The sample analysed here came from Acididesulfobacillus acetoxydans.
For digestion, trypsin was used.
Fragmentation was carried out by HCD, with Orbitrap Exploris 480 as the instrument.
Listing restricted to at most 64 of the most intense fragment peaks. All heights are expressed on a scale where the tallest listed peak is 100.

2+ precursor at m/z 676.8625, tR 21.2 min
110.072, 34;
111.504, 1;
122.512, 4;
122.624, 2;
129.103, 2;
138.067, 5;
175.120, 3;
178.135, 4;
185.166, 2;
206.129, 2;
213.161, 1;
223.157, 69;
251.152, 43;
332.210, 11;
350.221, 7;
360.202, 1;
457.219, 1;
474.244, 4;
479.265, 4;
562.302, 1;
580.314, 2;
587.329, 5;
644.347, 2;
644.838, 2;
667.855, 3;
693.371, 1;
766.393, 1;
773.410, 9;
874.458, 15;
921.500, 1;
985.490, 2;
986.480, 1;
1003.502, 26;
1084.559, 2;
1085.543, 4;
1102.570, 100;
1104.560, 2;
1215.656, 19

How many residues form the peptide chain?
It contains 11 residues.

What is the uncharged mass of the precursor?
The value is 1351.710 Da, the product of (m/z − 1.00728) and 2.

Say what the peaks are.
175.120 -> y1 +R, 360.202 -> y3 +NA, 474.244 -> y4 +N, 587.329 -> y5 +L, 773.410 -> y6 +W, 874.458 -> y7 +T, 1003.502 -> y8 +E, 1102.570 -> y9 +V, 1215.656 -> y10 +I, 251.152 -> b2 +HI, 350.221 -> b3 +V, 479.265 -> b4 +E, 580.314 -> b5 +T, 766.393 -> b6 +W, 457.219 -> y4-NH3, 985.490 -> y8-H2O, 986.480 -> y8-NH3, 1084.559 -> y9-H2O, 1085.543 -> y9-NH3, 332.210 -> b3-H2O, 562.302 -> b5-H2O, 223.157 -> a2, 667.855 -> precursor-H2O 2+, 185.166 -> internal-IV-CO, 213.161 -> internal-IV, 110.072 -> imm(H)

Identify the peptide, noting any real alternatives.
- HIVETWLNNAR (0.99)

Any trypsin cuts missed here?
Missed cleavages: none.

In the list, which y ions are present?
y1, y3, y4, y5, y6, y7, y8, y9 and y10.

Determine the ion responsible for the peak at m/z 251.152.
m/z 251.152 = b2; the first 2 residues (HI), charge 1+.